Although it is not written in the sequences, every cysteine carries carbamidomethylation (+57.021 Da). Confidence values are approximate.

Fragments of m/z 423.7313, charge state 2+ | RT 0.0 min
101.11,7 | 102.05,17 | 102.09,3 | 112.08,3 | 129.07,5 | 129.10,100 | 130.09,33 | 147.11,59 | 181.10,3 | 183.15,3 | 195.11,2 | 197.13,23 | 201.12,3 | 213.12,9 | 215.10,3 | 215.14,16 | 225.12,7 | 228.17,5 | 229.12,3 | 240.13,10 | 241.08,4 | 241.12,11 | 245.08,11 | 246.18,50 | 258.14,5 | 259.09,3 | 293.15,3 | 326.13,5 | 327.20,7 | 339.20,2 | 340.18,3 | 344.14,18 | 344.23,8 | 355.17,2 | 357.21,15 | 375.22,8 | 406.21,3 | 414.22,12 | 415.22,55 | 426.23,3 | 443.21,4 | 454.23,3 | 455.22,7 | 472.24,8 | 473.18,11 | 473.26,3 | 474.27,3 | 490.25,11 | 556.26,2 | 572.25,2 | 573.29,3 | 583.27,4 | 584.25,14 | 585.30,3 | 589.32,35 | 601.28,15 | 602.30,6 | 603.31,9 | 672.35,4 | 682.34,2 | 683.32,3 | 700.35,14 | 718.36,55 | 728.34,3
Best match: KEVDEVK - very high
Formula: C36H63N9O14; Theoretical neutral mass: 845.4494 Da; Error: -1.7 ppm; Matched intensity: 80%; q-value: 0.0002; Order not shown by the fragments: none
Explained peaks: y1-H2O (129.10) | y1 (147.11) | y6 (718.36) | p-NH3^2 (415.22) | y2 (246.18) | y5 (589.32) | y1-NH3 (130.09) | internal EVD (344.14) | Imm-E (102.05) | b5 (601.28) | b3 (357.21) | b5-NH3 (584.25) | b6 (700.35) | b2-NH3 (241.12) | internal EVDE (473.18) | y4 (490.25) | internal DE (245.08) | b2-H2O (240.13) | y3 (375.22) | b4 (472.24) | a1 (101.11) | b2 (258.14) | y2-H2O (228.17) | internal EVD-H2O (326.13) | internal VDEV (443.21) | a6 (672.35) | b5-H2O (583.27) | internal VD (215.10) | b3-NH3 (340.18) | internal EV (229.12) | b6-NH3 (683.32) | a5 (573.29) | b4-H2O (454.23) | internal EV-CO (201.12) | b3-H2O (339.20) | b6-H2O (682.34)

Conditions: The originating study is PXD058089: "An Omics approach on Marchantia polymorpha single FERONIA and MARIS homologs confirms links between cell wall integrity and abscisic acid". Sample origin: Marchantia polymorpha. The sample: run type: fraction series; material: thallus with rhizoids; pooled conditions: Tak-1, Tak-2, Mpfer-1, Mpmri-1; extract: strong cation exchange fractionation; fraction: SCX fraction 6. The enzyme used for digestion was trypsin. MS2 spectra: HCD, acquired on Q Exactive Plus.